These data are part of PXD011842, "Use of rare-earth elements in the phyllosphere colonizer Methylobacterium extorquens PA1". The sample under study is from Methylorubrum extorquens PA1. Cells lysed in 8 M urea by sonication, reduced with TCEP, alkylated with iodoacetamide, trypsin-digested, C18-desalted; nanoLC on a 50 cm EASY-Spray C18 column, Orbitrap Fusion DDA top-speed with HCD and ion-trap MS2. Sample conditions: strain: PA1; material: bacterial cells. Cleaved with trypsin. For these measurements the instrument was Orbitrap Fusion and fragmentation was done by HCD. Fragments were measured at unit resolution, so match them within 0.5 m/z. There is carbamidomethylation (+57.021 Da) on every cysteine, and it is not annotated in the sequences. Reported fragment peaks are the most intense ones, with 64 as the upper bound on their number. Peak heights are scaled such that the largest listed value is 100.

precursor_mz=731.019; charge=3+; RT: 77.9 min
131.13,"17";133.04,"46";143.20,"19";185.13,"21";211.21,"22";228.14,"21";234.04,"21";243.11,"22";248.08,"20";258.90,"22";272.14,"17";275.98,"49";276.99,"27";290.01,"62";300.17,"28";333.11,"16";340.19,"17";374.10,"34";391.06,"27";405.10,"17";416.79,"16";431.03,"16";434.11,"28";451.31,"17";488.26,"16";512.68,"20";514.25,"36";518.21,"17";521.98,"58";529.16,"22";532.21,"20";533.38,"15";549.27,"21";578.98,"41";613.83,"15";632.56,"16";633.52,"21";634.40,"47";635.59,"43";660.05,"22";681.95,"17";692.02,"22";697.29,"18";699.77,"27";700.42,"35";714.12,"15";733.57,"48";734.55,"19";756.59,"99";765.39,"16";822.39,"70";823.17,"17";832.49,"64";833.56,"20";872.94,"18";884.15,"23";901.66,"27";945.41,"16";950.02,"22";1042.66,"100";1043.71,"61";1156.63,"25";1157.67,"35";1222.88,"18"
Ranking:
  DCDGTMLEINPLVVTKDDR [99%]
Mods: only the fixed ones
Monoisotopic mass: 2190.0297 Da
Matched intensity: 52%
Bond coverage: 14 of 18
Precursor neutral mass: 2190.035 Da
Annotation: 248.08 is a2+; 272.14 is y2-H2O+; 275.98 is b2+; 290.01 is y2+; 391.06 is b3+; 405.10 is y3+; 416.79 is y7++; 518.21 is b9++; 521.98 is y9++; 549.27 is b5+; 578.98 is y10++; 634.40 is y5+; 699.77 is y12++; 733.57 is y6+; 734.55 is y6+ isotope; 756.59 is y13++; 822.39 is y14++; 832.49 is y7+; 833.56 is y7+ isotope; 872.94 is y15++; 945.41 is y8+; 1042.66 is y9+; 1043.71 is y9+ isotope; 1156.63 is y10+